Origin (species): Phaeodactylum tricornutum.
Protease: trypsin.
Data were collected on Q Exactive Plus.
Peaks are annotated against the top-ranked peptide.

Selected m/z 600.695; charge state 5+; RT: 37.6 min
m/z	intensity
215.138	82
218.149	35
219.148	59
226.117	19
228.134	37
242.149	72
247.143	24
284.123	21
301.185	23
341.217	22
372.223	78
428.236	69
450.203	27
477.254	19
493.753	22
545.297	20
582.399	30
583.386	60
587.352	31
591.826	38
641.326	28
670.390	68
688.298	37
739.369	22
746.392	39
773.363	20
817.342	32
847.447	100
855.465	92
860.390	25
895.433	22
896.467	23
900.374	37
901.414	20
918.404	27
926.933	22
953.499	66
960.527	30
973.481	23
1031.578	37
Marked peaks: 218.149 is y(2), 228.134 is b(2), 587.352 is y(6), 688.298 is b(7)-NH3, 739.369 is y(13)++, 817.342 is b(8)-NH3, 918.404 is b(9)-NH3, 926.933 is y(16)++
Possible peptides:
- QVPHGADETLVDLM(ox)C(cam)KTDEEKNAAIAK, 60%
- another sequence or form, 40%